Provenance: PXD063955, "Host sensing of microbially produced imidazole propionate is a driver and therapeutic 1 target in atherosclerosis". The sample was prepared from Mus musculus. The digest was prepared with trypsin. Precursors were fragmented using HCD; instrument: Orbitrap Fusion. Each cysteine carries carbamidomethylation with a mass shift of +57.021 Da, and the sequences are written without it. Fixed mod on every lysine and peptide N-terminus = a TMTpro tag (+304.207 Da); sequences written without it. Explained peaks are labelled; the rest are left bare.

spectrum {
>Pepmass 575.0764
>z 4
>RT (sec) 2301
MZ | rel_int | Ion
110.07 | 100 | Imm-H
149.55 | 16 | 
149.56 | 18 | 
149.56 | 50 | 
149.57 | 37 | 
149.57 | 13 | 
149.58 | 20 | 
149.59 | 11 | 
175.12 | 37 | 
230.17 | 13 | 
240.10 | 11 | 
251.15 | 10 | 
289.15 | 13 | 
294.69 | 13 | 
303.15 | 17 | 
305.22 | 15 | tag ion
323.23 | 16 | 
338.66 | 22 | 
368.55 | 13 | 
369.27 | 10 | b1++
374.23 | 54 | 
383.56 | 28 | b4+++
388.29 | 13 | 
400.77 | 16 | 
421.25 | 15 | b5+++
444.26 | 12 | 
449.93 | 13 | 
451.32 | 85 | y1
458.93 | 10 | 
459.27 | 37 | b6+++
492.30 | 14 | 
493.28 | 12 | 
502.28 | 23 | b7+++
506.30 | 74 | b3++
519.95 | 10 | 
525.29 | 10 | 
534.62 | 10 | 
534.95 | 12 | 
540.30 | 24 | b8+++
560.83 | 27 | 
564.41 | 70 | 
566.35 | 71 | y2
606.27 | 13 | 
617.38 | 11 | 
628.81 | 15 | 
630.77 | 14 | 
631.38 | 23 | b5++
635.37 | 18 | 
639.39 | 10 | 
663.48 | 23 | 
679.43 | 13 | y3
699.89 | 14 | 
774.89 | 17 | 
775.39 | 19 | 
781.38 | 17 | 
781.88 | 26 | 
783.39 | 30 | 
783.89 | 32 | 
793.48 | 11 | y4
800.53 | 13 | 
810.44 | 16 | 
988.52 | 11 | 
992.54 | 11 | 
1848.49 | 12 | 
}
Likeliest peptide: KNCHLNENIDK (99%)
Monoisotopic mass: 2296.2779 Da | Mass error: -0.6 ppm | Explained intensity: 36% | Bond coverage: 9 of 10 | Protein's organism: Mus musculus | Precursor neutral mass: 2296.276 Da | Residues whose order the peaks leave open: N2-C3